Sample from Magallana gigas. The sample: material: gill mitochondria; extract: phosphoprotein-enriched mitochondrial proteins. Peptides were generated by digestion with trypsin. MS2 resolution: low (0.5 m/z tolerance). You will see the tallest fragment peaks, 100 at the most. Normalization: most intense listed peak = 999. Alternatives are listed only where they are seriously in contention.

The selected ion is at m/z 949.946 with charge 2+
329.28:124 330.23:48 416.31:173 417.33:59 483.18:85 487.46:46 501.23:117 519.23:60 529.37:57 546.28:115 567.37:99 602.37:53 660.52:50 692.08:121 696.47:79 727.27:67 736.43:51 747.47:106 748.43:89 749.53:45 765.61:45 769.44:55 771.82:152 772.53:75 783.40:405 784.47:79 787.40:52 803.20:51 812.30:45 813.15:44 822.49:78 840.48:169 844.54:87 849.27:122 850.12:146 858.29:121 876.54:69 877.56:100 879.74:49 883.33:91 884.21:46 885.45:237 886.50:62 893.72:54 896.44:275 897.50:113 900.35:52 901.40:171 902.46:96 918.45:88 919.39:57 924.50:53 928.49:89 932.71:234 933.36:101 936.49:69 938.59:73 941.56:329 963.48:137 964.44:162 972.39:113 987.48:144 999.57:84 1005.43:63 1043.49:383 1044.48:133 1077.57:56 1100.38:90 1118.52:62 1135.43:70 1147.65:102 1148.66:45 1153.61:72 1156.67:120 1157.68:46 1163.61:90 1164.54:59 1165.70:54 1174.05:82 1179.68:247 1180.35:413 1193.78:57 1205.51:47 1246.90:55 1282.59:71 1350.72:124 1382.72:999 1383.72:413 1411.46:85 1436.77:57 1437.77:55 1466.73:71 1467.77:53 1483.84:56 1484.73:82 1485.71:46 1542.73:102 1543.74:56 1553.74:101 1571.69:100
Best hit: FSDISGESISESMLSPGR
Assignment confidence: strong
Alternatives: none found
Modifications: none; Theoretical neutral mass: 1897.8728 Da; Intensity explained: 13%; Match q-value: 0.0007
Identified fragments: {"y3+": 329.28, "y4+": 416.31, "y5+": 529.37, "y6+": 660.52, "y7+": 747.47, "y8+": 876.54, "y9+": 963.48, "y11+": 1163.61, "y14+": 1436.77, "b7+": 736.43, "b9+": 936.49, "b14+": 1483.84, "b9-H2O+": 918.45, "b10-H2O+": 1005.43, "a15+": 1542.73, "y4+ isotope": 417.33, "b9-H2O+ isotope": 919.39, "y11+ isotope": 1164.54, "y14+ isotope": 1437.77}